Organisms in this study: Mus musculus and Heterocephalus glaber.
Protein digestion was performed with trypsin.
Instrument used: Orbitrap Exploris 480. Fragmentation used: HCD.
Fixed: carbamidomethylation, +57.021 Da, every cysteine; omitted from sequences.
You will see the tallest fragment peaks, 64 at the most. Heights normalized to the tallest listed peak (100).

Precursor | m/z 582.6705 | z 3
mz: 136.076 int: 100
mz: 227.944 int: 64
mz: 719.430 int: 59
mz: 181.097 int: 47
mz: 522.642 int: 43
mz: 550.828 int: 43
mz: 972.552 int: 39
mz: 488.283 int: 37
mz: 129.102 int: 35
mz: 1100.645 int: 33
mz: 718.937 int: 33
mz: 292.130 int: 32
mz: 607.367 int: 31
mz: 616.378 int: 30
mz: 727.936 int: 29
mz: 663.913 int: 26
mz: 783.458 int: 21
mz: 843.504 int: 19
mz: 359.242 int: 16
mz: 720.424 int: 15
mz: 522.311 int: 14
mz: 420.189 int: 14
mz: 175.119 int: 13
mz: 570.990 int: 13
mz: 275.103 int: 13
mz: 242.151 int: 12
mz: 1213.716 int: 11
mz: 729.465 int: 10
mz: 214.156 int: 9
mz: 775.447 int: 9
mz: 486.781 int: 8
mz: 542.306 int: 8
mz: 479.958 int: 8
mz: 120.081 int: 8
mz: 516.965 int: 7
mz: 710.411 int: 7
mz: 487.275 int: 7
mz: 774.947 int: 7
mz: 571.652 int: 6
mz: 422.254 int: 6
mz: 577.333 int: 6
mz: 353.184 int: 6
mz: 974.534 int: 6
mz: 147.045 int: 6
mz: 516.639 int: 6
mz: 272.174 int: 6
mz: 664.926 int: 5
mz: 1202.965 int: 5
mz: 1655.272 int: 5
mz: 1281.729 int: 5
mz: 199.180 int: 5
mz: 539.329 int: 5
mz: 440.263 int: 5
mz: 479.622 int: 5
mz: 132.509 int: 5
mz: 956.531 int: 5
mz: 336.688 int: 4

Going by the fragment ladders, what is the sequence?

A precursor at m/z 582.6705 with charge 3+ means a neutral mass of 1744.990 Da.

y ions, from the C-terminus, starting at water plus a proton (19.018):
y1 175.119: +156.101 = R
y3 359.242: +184.123 = a gap that may be A + L/I (this step gives no order)
y4 488.283: +129.041 = E
y5 616.378: +128.095 = K
y6 729.465: +113.087 = L/I
y7 843.504: +114.039 = N
y8 972.552: +129.048 = E
y9 1100.645: +128.093 = K
y10 1213.716: +113.071 = L/I
Step from the final y ion to the whole peptide (MH+): 532.28 = a gap, not read here

b series (read from the N-terminus; start 1.007, a proton):
b2 292.130: +291.123 = a gap that may be Q + Y (this step gives no order)
b3 420.189: +128.059 = Q

Given the precursor mass, the b ion at 420.189 and the y ion at 1213.716 break bonds that are 113.10 apart: L/I

The steps fix <gap 291.123>QLLKENLKE<gap 184.123>R, where a mass stands for residues that they leave open. Mass does not tell L from I, so L stands for either.

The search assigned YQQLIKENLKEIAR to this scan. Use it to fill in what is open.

The gap of 291.123 is YQ, calculated 291.122.
The gap of 184.123 is IA, calculated 184.121.
The peptide's calculated mass is 1744.984 Da.

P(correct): 99%
Ions assigned:
175.119: y1
359.242: y3
488.283: y4
616.378: y5
729.465: y6
843.504: y7
422.254: y7++
972.552: y8
486.781: y8++
1100.645: y9
550.828: y9++
1213.716: y10
607.367: y10++
663.913: y11++
727.936: y12++
292.130: b2
420.189: b3
542.306: y9-NH3++
718.937: y12-H2O++
719.430: y12-NH3++
783.458: y13-NH3++
275.103: b2-NH3
214.156: int QL-CO
242.151: int QL
136.076: imm Y